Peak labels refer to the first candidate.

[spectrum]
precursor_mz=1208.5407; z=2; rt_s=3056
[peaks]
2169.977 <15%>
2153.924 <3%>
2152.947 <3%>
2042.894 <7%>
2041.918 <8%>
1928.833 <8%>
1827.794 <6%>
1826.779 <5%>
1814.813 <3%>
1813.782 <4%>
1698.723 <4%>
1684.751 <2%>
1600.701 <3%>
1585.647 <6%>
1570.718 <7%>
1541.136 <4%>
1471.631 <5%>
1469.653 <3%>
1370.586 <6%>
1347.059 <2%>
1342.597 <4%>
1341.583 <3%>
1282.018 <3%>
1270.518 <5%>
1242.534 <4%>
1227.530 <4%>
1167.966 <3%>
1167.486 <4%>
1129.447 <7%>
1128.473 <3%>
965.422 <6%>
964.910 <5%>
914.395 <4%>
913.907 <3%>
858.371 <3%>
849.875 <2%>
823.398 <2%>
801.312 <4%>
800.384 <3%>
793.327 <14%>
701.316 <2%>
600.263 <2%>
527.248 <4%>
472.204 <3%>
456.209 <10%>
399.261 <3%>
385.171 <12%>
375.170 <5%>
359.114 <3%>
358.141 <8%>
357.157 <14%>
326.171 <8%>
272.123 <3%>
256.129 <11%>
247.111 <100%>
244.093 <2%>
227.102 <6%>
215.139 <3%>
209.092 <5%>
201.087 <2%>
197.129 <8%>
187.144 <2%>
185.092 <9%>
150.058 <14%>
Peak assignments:
mz,ion
150.058,y(1) +M
247.111,y(2) +P
375.170,y(3) +Q
858.371,y(14)²⁺
215.139,b(2) +IT
701.316,b(6)
800.384,b(7) +V
1342.597,b(11)
1471.631,b(12) +E
1570.718,b(13) +V
1684.751,b(14) +N
1813.782,b(15) +E
1928.833,b(16) +D
964.910,b(16)²⁺
2041.918,b(17) +I
2169.977,b(18) +Q
357.157,y(3)-H2O
358.141,y(3)-NH3
1698.723,y(14)-NH3
849.875,y(14)-NH3²⁺
197.129,b(2)-H2O
326.171,b(3)-H2O
2152.947,b(18)-NH3
187.144,a(2)
209.092,int. EP-H2O
227.102,int. EP
244.093,int. NE
472.204,int. EVNE
Best candidate: ITEPEMVFEEHEVNEDIQPM 99%
PTMs: none
Protein match: G-rich sequence factor 1 (GRSF1, Q12849)
Specificity: one end was not made by the enzyme

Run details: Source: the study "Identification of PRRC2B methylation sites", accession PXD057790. Biological source: Homo sapiens. The sample: strain: HEK 293T; extract: chymotrypsin digest. The peptides come from proteins digested with chymotrypsin. Run on Q Exactive, fragmented with HCD.